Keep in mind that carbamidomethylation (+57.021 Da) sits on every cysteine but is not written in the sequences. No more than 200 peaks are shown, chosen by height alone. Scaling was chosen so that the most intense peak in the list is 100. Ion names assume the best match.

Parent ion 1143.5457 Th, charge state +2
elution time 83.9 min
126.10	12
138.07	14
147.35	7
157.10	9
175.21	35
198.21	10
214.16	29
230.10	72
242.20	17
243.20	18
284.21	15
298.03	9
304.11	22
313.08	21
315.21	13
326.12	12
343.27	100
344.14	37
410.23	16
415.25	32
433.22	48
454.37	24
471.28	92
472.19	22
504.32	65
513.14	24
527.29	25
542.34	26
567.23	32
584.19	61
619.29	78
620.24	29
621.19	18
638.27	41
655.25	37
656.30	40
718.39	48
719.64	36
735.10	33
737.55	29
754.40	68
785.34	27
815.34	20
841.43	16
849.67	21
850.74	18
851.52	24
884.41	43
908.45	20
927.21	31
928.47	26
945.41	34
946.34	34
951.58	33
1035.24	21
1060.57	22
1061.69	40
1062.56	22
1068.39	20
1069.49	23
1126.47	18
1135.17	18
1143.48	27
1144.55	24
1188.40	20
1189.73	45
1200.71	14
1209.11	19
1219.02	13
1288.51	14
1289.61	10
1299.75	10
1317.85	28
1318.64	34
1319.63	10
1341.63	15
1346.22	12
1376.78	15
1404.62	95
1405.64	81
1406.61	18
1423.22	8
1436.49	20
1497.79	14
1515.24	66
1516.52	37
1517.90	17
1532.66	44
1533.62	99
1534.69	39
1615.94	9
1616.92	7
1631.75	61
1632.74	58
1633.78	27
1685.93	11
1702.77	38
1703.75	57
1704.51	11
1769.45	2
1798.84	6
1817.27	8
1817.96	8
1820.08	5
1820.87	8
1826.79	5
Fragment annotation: 157.10 is y1-H2O, 175.21 is y1, 230.10 is b2, 304.11 is y2, 315.21 is a3, 326.12 is b3-NH3, 343.27 is b3, 415.25 is y3-H2O, 433.22 is y3, 471.28 is b4, 472.19 is b4 isotope, 504.32 is y4, 567.23 is b5-NH3, 584.19 is b5, 619.29 is y5, 620.24 is y5 isotope, 638.27 is b6-NH3, 655.25 is b6, 718.39 is y6, 754.40 is b7, 908.45 is y16²⁺, 928.47 is y8-NH3, 945.41 is y8, 951.58 is b9-H2O, 1060.57 is y9, 1341.63 is b12, 1404.62 is y12, 1405.64 is y12 isotope, 1532.66 is y13, 1631.75 is y14, 1632.74 is y14 isotope, 1702.77 is y15, 1798.84 is y16-NH3
Match: NDLQLAVQSEQDNLVDAEER
Posterior probability: 99%
Formula: C93H152N28O39
Theoretical neutral mass: 2285.0771 Da
Precursor error: -0.1 ppm
Explained intensity: 47%
Bond coverage: 15 of 19
Observed mass: 2285.077 Da
Order not fixed by the main ion series: N1-D2, S9-Q11, N13-L14

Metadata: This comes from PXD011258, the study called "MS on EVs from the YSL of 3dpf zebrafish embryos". Organism of origin: Danio rerio. Digestion was done with trypsin. Tandem mass spectra were obtained on LTQ Orbitrap by means of HCD fragmentation. Low-resolution MS/MS; allow 0.5 m/z on fragment masses.